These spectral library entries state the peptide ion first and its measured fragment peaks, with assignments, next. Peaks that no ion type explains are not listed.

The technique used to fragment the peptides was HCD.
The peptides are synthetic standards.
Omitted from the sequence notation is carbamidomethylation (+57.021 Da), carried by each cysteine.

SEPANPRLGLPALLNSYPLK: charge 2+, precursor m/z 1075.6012
BEGIN PEAKS
129.1022;0.12 y1-H2O
147.1125;0.09 y1
183.1502;0.08 LP-CO internal
211.1434;0.10 LP internal
357.2489;1.00 y3
520.3127;0.16 y4
607.3500;0.13 y5
658.8680;0.09 b13^2
721.3968;0.11 y6
816.4574;0.11 y7-H2O
826.5023;0.15 y15^2
834.4858;0.11 y7
888.9730;0.09 b17-NH3^2
967.5643;0.73 y18^2
1035.5576;0.26 b10
1115.6512;0.19 y10
1203.6506;0.09 b12
1316.7245;0.09 b13
1429.8041;0.16 b14
1630.8953;0.12 b16
1765.9678;0.20 a17
1793.9637;0.57 b17
END PEAKS
P(correct): 99%